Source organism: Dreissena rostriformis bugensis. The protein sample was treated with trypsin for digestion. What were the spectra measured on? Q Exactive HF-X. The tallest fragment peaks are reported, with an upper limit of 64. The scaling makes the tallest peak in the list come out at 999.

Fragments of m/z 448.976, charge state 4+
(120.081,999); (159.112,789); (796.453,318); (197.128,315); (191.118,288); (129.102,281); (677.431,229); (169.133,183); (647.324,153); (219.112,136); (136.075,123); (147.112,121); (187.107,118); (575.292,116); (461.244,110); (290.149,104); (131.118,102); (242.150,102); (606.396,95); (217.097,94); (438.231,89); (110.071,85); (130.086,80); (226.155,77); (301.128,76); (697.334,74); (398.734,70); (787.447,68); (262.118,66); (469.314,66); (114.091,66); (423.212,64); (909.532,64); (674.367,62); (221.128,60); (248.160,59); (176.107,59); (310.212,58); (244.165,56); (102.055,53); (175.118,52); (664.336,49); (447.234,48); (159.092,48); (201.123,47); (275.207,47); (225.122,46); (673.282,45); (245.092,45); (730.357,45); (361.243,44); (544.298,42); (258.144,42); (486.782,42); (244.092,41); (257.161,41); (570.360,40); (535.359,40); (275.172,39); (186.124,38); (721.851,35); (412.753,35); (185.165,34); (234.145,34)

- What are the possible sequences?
  SVFNEEDGKLVHYQK (prob. 0.99)

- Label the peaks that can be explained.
  147.112  y1+
275.172  y2+
438.231  y3+
575.292  y4+
674.367  y5+
787.447  y6+
486.782  y8++
544.298  y9++
730.357  y12++
187.107  b2+
129.102  y1-H2O+
130.086  y1-NH3+
257.161  y2-H2O+
258.144  y2-NH3+
664.336  y11-H2O++
721.851  y12-NH3++
159.112  a2+
186.124  internal GK
244.092  internal NE
262.118  internal FN
301.128  internal HY
102.055  imm E
110.071  imm H
120.081  imm F
136.075  imm Y

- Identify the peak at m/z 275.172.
  For m/z 275.172, the assignment is y2+: the last 2 residues (QK), charge 1+.

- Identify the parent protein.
  Lipocalin/cytosolic fatty-acid binding domain-containing protein (DPMN_171383, A0A9D4IFI8, Dreissena polymorpha), residues 83 to 97.

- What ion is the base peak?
  m/z: 120.081 | Ion: imm F | Description: the immonium ion of phenylalanine

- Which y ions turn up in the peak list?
  y1, y2, y3, y4, y5, y6, y8, y9 and y12.